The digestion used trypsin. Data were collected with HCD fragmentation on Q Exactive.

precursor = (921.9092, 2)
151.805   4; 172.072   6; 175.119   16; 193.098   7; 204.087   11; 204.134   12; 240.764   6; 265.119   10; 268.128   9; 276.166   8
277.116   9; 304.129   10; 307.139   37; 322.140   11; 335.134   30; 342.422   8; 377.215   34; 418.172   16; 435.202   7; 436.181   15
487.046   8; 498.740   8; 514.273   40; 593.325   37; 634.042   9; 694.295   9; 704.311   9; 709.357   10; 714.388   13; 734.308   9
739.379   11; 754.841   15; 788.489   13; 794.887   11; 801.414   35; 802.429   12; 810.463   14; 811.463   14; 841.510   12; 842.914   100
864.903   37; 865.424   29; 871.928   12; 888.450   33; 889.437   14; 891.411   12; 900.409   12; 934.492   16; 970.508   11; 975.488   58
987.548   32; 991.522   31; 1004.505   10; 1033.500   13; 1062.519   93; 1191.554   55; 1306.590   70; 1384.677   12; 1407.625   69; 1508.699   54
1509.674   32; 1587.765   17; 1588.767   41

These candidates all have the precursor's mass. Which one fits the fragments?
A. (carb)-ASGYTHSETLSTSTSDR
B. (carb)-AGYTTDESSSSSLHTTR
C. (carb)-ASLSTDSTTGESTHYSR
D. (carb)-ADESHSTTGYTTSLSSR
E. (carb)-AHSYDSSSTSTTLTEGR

Option B, (carb)-AGYTTDESSSSSLHTTR. For the b and y ions, the match counts are 2 for A, 19 for B, 2 for C, 2 for D and 2 for E.

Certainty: 85%
Peak annotations: b2+ at 172.07, y1+ at 175.12, internal-YT at 265.12, y2+ at 276.17, internal-GYT-H2O at 304.13, a3+ at 307.14, internal-GYT at 322.14, b3+ at 335.13, y3+ at 377.22, b4-H2O+ at 418.17, b4+ at 436.18, y4+ at 514.27, y13++ at 704.31, y6+ at 714.39, y14++ at 754.84, y7+ at 801.41, y16++ at 864.90, y8+ at 888.45, y9+ at 975.49, y10+ at 1062.52, y11+ at 1191.55, y12+ at 1306.59, y13+ at 1407.63, y14+ at 1508.70